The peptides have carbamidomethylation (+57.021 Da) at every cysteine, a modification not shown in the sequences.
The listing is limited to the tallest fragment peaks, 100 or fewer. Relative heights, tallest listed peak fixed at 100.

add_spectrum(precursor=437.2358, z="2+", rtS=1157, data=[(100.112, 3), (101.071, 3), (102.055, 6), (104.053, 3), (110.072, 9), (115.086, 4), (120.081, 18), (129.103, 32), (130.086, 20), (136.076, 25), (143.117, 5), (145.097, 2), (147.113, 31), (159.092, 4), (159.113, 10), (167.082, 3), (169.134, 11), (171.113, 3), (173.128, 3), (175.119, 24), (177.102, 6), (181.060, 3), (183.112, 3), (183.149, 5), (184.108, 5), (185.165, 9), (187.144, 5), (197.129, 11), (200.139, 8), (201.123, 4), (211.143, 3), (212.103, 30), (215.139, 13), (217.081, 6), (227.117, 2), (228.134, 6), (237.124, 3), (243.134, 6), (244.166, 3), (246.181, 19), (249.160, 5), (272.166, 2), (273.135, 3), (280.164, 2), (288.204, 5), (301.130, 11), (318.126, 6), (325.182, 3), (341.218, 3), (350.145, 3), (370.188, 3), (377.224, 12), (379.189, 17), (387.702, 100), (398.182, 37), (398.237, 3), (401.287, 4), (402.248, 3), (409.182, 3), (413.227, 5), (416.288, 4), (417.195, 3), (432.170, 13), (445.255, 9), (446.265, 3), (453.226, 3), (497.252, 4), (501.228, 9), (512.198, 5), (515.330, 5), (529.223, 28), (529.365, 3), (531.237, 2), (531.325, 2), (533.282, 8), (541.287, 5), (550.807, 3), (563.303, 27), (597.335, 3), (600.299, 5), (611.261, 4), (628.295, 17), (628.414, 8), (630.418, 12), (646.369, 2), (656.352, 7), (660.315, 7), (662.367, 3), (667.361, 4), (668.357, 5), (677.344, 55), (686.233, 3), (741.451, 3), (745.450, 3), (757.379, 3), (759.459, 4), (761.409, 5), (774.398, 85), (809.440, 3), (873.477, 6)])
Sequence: VPNWMVK
Match probability: 99%
Modified residues: none; Elemental formula: C41H64N10O9S; Precursor mass error: -0.9 ppm; Bonds covered: 6 of 6; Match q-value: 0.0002; Protein: Methylenetetrahydrofolate reductase (VC_2685, Q9KNP6); Position in protein: 239-245; Taxon: Vibrio cholerae
Ions assigned:
ion	m/z
immonium M	104.053
y1-H2O	129.103
y1-NH3	130.086
y1	147.113
immonium W	159.092
a2	169.134
internal PN-CO	184.108
b2	197.129
internal PN	212.103
y2	246.181
internal NW-CO	273.135
internal NW	301.130
internal WM	318.126
y3	377.224
y6-NH3++	379.189
y6++	387.702
internal PNW	398.182
internal WMV	417.195
internal NWM	432.170
b4	497.252
internal PNWM	529.223
internal NWMV	531.237
y4	563.303
a5	600.299
b5-NH3	611.261
b5	628.295
y5-NH3	660.315
y5	677.344
y6-NH3	757.379
y6	774.398

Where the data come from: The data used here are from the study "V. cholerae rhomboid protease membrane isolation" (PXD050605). The sample was sourced from Vibrio cholerae O1 biovar El Tor str. N16961. The proteins underwent trypsin digestion. The mass spectrometer used for acquisition was Orbitrap Fusion Lumos.